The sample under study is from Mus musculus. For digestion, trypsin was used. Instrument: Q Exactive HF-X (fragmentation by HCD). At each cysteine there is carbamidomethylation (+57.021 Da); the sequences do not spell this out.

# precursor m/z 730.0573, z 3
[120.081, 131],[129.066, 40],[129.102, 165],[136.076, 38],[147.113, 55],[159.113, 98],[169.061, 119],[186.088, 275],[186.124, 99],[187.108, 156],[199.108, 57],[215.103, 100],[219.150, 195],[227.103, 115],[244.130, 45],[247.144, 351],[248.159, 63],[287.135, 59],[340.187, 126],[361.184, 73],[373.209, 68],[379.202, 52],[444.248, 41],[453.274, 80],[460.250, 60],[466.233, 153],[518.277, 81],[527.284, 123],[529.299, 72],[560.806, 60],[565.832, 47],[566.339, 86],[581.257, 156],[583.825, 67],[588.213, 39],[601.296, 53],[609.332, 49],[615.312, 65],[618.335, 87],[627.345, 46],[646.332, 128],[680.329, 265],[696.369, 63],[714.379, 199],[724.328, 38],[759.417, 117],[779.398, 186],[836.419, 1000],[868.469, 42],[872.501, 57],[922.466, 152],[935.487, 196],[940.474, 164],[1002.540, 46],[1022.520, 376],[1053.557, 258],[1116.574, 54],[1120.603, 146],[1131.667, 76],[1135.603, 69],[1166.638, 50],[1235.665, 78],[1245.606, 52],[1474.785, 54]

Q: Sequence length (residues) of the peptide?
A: Length: 21 residues.

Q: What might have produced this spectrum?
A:
  GQTEGKIPELLSVGVVDSMTK (high)

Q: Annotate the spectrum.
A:
  147.113 y1
  248.159 y2
  379.202 y3
  466.233 y4
  581.257 y5
  680.329 y6
  779.398 y7
  836.419 y8
  935.487 y9
  1022.520 y10
  1135.603 y11
  1474.785 y14
  186.088 b2
  287.135 b3
  601.296 b6
  714.379 b7
  940.474 b9
  1053.557 b10
  527.284 b10 2+
  1166.638 b11
  583.825 b11 2+
  627.345 b12 2+
  129.102 y1-H2O
  169.061 b2-NH3
  696.369 b7-H2O
  922.466 b9-H2O
  518.277 b10-H2O 2+
  1235.665 b12-H2O
  618.335 b12-H2O 2+
  159.113 SV-CO internal
  186.124 GK internal
  187.108 SV internal
  199.108 PE-CO internal
  227.103 PE internal
  244.130 SVG internal
  340.187 IPE internal
  453.274 IPEL internal
Probable co-eluting peptide: DVEDEILWVGER, 2+, precursor 730.36. Ions: b2 215.103, y3 361.184, y4 460.250, b5 588.213, y5 646.332, y6 759.417, y7 872.501, y9 1116.574, y10 1245.606